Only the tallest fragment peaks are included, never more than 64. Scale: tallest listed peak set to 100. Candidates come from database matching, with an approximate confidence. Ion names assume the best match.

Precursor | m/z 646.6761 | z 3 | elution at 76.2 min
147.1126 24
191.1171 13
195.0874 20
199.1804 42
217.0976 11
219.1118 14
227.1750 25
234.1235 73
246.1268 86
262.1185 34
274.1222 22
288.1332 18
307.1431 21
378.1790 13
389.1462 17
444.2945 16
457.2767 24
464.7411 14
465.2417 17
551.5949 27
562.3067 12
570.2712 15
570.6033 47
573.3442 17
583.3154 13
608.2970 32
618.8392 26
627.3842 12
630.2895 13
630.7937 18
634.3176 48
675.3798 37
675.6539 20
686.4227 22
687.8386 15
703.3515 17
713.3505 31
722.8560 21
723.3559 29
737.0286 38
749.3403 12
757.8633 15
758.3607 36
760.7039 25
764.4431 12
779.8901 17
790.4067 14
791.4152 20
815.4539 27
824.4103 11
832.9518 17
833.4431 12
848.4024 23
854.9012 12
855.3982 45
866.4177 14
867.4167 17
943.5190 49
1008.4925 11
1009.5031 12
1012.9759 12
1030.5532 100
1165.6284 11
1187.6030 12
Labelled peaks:
  147.1126 y1 +K
  457.2767 y4 +PNV
  627.3842 y6 +GL
  764.4431 y7 +H
  1165.6284 y11
  583.3154 y11^2+
  618.8392 y12^2+ +A
  675.3798 y13^2+ +L
  832.9518 y16^2+ +DSI
  274.1222 b2 +C[Carbamidomethyl]L
  389.1462 b3 +D
  246.1268 a2
Top candidate: C[Carbamidomethyl]LDSILATTQAHGLPNVK, 0.99
Formula: C83H140N24O27S
Calculated mass: 1937.0040 Da
Explained intensity: 19%
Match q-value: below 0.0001
Taxon: Bos taurus
Measured neutral mass: 1937.006 Da
Residues the ladder does not order: C1-L2, S4-I5, T8-A11, G13-L14, P15-V17

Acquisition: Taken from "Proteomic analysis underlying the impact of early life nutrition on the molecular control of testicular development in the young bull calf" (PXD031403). The sample under study is from Bos taurus. Sample details: material: testes parenchyma. The protease used was trypsin. Acquired on Q Exactive with HCD.